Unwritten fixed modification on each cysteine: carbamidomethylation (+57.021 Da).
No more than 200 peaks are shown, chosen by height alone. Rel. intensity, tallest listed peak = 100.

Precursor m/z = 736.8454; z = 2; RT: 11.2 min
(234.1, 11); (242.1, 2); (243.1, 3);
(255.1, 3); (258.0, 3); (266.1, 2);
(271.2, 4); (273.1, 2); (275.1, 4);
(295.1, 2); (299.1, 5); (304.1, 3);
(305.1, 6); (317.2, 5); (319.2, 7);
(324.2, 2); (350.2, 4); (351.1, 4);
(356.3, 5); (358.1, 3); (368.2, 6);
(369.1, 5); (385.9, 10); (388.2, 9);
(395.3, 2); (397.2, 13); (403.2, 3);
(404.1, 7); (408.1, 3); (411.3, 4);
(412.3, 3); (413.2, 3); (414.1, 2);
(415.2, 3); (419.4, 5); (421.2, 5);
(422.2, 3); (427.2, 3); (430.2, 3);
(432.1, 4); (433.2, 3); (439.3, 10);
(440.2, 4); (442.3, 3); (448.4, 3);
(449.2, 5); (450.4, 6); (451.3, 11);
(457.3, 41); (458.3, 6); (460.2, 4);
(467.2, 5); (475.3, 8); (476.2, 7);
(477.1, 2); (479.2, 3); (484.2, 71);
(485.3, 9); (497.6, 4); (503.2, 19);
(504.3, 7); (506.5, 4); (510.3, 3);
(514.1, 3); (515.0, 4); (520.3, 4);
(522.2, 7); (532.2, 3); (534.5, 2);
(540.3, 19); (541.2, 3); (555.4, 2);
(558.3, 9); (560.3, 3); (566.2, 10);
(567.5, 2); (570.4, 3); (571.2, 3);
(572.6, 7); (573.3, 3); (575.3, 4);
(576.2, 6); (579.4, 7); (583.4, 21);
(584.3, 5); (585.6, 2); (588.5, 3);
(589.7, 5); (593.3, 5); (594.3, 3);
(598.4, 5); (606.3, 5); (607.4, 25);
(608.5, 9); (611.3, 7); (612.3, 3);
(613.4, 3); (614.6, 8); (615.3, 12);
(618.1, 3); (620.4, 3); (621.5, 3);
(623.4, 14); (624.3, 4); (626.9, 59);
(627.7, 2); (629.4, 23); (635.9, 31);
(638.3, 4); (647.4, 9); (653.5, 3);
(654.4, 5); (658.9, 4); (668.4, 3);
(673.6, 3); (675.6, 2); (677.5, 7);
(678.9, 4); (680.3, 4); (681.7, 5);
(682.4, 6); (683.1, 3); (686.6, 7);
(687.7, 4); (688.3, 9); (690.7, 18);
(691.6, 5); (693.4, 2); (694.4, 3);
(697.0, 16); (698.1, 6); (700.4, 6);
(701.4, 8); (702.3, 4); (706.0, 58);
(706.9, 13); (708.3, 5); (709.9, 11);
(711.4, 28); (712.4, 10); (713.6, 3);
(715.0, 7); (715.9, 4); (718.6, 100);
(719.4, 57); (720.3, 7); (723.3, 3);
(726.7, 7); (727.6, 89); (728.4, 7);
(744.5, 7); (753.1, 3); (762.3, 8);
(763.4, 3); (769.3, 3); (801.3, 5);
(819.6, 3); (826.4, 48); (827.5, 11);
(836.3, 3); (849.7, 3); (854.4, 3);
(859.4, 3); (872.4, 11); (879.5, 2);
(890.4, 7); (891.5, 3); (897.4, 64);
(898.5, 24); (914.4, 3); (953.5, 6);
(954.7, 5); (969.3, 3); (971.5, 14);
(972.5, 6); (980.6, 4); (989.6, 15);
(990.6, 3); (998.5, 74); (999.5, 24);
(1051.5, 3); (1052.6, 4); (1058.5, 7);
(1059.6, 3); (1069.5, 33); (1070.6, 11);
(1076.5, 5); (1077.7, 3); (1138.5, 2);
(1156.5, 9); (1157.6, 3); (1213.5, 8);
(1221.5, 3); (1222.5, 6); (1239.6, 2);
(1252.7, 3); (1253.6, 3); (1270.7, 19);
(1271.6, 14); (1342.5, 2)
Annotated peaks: 234.1 = y2; 397.2 = y3; 484.2 = y4; 583.4 = y5; 654.4 = y6; 711.4 = y7; 826.4 = y8; 897.4 = y9; 998.5 = y10; 1069.5 = y11; 1156.5 = y12; 607.4 = y13^2; 1270.7 = y14; 635.9 = y14^2; 317.2 = b4; 404.1 = b5; 475.3 = b6; 576.2 = b7; 647.4 = b8; 762.3 = b9; 890.4 = b11; 989.6 = b12; 1076.5 = b13; 1239.6 = b14; 566.2 = y5-NH3; 693.4 = y7-H2O; 879.5 = y9-H2O; 242.1 = b3-H2O; 457.3 = b6-H2O; 558.3 = b7-H2O; 629.4 = b8-H2O; 872.4 = b11-H2O; 971.5 = b12-H2O; 1058.5 = b13-H2O; 727.6 = precursor-H2O^2; 458.3 = b6-H2O iso1; 485.3 = y4 iso1; 584.3 = y5 iso1; 712.4 = y7 iso1; 763.4 = b9 iso1; 827.5 = y8 iso1; 891.5 = b11 iso1; 898.5 = y9 iso1; 972.5 = b12-H2O iso1; 990.6 = b12 iso1; 999.5 = y10 iso1; 1059.6 = b13-H2O iso1; 1070.6 = y11 iso1; 1157.6 = y12 iso1; 1271.6 = y14 iso1
Likeliest peptide: TTGGSATADGAVSYSK
Certainty: 99%
PTMs: none | Chemical formula: C60H97N17O26 | Mass error: -1.9 ppm | Share of listed intensity explained: 47% | Termini: one end was not made by the enzyme

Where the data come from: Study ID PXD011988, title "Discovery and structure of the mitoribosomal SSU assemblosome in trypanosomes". The analysed material came from Trypanosoma brucei brucei TREU927. Sample conditions: strain: TREU927; material: affinity-purified mitoribosomal small subunit assembly intermediate. For digestion, trypsin was used. Instrument | LTQ Orbitrap Elite. Fragment tolerance: 0.5 m/z.